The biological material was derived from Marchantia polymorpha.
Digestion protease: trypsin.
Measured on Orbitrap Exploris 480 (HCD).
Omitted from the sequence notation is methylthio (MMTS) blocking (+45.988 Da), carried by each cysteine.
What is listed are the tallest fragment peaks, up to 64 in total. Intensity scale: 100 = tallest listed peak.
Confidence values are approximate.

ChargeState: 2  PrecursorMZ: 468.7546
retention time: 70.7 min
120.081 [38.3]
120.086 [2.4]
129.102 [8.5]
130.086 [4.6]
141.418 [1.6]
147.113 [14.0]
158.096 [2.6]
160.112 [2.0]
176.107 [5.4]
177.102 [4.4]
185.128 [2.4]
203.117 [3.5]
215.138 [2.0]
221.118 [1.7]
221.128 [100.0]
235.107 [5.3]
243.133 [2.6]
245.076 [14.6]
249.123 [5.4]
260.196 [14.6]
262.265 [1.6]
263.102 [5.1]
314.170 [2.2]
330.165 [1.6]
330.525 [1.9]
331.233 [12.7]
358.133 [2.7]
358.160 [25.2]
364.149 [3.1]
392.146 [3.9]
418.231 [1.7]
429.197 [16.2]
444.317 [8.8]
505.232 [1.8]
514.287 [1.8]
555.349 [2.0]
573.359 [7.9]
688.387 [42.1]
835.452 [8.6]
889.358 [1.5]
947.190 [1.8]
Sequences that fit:
1. TFDELALK (very strong, 99%)
Mods: none
Monoisotopic mass: 935.4964 Da
Explained intensity: 90%
Specificity: one end was not made by the enzyme
Fragment annotation: y1+ = 147.113, y2+ = 260.196, y3+ = 331.233, y4+ = 444.317, y5+ = 573.359, y6+ = 688.387, y7+ = 835.452, y7++ = 418.231, b2+ = 249.123, b3+ = 364.149, y1-H2O+ = 129.102, y1-NH3+ = 130.086, y5-H2O+ = 555.349, a2+ = 221.128, internal-LA = 185.128, internal-EL-CO = 215.138, internal-FD-CO = 235.107, internal-EL = 243.133, internal-DE = 245.076, internal-FD = 263.102, internal-ELA = 314.170, internal-DEL = 358.160, internal-FDE = 392.146, internal-DELA = 429.197, Imm-F = 120.081